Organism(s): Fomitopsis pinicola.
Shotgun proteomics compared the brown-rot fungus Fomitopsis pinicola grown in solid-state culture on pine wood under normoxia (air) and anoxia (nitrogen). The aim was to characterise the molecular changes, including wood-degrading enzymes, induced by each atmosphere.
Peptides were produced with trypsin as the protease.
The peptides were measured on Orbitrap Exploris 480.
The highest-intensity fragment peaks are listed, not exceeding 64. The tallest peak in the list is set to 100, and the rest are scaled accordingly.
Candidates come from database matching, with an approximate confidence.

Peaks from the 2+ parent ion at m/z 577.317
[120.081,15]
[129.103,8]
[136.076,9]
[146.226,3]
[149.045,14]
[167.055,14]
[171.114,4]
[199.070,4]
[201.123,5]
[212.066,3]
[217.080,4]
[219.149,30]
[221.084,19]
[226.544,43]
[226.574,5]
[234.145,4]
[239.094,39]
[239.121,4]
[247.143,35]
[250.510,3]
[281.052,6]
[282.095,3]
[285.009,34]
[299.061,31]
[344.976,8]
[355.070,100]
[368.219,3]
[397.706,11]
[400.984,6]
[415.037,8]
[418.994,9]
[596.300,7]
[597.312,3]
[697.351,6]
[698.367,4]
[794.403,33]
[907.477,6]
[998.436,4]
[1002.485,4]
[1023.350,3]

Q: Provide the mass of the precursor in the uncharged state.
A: Multiplying (m/z − 1.00728) by 2 gives a neutral mass of 1152.619 Da.

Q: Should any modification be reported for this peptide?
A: No modifications to list.

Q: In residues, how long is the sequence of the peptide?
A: 10 residues.

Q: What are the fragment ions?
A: y(2) 234.145, y(5) 596.300, y(6) 697.351, y(7) 794.403, y(7)++ 397.706, y(8) 907.477, b(2) 247.143, y(1)-H2O 129.103, a(2) 219.149, immonium F 120.081

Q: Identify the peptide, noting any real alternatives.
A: VFIPTSFQSK, firm, 99%

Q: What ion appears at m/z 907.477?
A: m/z 907.477: y(8), the last 8 residues (IPTSFQSK), charge 1+.